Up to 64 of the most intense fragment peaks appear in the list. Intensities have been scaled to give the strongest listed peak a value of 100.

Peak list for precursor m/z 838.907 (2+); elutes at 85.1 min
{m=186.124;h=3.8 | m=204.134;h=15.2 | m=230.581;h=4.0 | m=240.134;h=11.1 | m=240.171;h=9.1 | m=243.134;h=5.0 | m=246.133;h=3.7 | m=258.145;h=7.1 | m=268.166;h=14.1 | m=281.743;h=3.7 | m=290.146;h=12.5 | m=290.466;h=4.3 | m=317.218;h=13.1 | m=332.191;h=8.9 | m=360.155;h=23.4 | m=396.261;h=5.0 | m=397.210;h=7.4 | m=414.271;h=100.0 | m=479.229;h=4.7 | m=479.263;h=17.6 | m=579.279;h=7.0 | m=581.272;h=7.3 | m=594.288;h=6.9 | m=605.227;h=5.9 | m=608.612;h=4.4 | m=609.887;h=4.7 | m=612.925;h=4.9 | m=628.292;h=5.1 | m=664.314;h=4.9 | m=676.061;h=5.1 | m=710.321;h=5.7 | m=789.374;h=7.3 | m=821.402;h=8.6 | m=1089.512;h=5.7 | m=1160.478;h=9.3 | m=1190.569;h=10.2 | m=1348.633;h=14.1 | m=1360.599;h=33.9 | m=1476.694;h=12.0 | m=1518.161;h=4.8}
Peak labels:
186.124 y2-H2O
204.134 y2
240.134 b3-H2O
258.145 b3
317.218 y3
628.292 y6
789.374 y16 2+
1089.512 y10
1190.569 y11
1348.633 y13
1360.599 b14
1476.694 y15
Best candidate: VTGASATGQYISSDLGK with a sodium ion in place of a proton (+21.982 Da); the site is not settled, 90%
Protein match: Probable chaperone protein ClpB 2 (clpB2, Q8KA87); Location: 76-92

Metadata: The sample material stems from Chlorobaculum tepidum TLS. The sample: material: whole cell lysate; time: 40 hours post incubation. The protease here was trypsin. Spectra were acquired by HCD fragmentation.